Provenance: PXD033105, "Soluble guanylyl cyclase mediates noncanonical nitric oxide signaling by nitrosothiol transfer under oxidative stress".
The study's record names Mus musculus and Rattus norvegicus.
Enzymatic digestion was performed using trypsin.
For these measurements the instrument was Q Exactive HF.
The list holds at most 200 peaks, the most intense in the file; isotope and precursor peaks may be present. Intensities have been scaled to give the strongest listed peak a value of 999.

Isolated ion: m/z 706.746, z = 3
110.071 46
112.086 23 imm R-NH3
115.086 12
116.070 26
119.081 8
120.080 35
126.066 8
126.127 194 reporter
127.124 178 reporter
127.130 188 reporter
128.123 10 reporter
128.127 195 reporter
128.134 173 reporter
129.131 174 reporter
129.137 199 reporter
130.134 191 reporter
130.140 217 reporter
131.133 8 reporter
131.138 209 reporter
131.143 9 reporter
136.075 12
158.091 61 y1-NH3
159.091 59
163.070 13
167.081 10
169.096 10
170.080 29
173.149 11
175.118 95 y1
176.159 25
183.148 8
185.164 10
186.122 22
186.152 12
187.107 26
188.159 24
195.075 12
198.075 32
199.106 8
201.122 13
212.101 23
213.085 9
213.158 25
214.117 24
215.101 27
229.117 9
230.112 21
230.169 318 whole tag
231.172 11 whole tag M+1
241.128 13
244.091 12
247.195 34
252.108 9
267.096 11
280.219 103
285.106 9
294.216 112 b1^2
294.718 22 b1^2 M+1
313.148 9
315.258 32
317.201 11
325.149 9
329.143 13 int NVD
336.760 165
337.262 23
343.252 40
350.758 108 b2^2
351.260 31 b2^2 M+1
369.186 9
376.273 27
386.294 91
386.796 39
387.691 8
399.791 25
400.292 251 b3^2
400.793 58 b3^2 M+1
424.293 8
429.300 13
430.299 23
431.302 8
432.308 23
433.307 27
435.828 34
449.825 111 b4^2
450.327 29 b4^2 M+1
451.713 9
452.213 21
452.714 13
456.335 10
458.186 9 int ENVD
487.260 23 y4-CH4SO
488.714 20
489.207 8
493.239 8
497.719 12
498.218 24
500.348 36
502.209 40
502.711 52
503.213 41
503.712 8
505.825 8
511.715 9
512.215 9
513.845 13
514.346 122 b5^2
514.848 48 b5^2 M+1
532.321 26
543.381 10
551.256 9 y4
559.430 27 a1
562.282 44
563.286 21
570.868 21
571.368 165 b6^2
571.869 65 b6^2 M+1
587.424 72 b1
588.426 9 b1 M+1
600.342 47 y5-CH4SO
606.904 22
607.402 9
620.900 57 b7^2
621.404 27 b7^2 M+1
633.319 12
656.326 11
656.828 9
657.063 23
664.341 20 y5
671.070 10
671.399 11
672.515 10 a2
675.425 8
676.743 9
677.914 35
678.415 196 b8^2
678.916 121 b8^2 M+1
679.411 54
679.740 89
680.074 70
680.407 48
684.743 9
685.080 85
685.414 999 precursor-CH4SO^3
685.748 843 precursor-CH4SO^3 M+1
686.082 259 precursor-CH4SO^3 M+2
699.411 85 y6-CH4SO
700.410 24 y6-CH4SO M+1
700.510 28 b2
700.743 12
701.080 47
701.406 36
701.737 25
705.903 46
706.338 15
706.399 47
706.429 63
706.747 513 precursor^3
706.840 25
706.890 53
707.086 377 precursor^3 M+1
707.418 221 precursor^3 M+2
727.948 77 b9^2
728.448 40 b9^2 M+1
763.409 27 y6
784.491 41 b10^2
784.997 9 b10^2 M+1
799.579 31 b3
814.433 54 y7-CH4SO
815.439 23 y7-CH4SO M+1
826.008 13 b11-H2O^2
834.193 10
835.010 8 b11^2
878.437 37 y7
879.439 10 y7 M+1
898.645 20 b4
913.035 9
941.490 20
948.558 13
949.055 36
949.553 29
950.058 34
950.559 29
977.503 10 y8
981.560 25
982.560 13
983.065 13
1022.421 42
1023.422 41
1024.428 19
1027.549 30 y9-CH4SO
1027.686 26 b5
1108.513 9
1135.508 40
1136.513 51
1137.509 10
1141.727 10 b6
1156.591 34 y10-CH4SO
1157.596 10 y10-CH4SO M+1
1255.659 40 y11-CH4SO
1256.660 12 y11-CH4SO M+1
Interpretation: (+229.16)-K(+229.16)LVVENVDVLTQM(+15.99)R, very strong
Modifications: a TMT 6/10/11-plex tag on the N-terminus, a TMT 6/10/11-plex tag on K1 and oxidation on M13; Molecular formula: C87[13C]8H166N22[15N]2O27S; Explained intensity: 72%; Observed mass: 2117.216 Da; Stretches of unproven order: Q12-M13